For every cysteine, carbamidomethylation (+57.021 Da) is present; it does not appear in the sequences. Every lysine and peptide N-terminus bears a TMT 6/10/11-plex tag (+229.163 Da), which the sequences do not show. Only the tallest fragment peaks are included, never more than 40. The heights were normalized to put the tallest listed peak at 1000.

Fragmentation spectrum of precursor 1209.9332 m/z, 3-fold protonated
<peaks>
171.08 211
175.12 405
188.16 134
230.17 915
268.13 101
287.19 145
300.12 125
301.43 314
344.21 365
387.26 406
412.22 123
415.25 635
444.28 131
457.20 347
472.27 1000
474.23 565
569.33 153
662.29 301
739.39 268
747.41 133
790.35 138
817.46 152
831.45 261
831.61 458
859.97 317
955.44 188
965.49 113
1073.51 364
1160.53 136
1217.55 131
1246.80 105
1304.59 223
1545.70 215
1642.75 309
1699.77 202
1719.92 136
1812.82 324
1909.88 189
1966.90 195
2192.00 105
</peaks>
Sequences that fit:
* GGAGPP(+15.99)GPEGGKGPAGPP(+15.99)GPP(+15.99)GASGSP(+15.99)GLQGMP(+15.99)GER, leaning
Observed mass: 3626.778 Da
Fragment assignments:
<peaks>
171.08 211 "P(+15.99)G internal"
175.12 405 "y1"
188.16 134 "none"
230.17 915 "tag ion"
268.13 101 "GPP(+15.99) internal"
287.19 145 "b1"
300.12 125 "P(+15.99)GE internal"
301.43 314 "none"
344.21 365 "b2"
387.26 406 "a3"
412.22 123 "P(+15.99)GLQ internal"
415.25 635 "b3"
444.28 131 "a4"
457.20 347 "y4-NH3"
472.27 1000 "b4"
474.23 565 "y4"
569.33 153 "b5"
662.29 301 "y6"
739.39 268 "b7"
747.41 133 "b13(2+)"
790.35 138 "y7"
817.46 152 "none"
831.45 261 "b15(2+)"
831.61 458 "none"
859.97 317 "b16(2+)"
955.44 188 "y20(2+)"
965.49 113 "b9"
1073.51 364 "y10"
1160.53 136 "y11"
1217.55 131 "y12"
1246.80 105 "none"
1304.59 223 "y13"
1545.70 215 "y16"
1642.75 309 "y17"
1699.77 202 "y18"
1719.92 136 "none"
1812.82 324 "y19"
1909.88 189 "y20"
1966.90 195 "y21"
2192.00 105 "y24"
</peaks>

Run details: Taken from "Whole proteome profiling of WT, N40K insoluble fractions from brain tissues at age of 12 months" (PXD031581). The biological material was derived from Mus musculus. Conditions of this sample: run type: fraction series; material: hippocampus; time: 12 months of age; extract: RIPA-insoluble fraction (8 M urea, 2% SDS); tmt mix: wild type and N40K transgenic; fraction: 35. Digest: trypsin. Fragmentation by HCD; spectra measured on Q Exactive HF.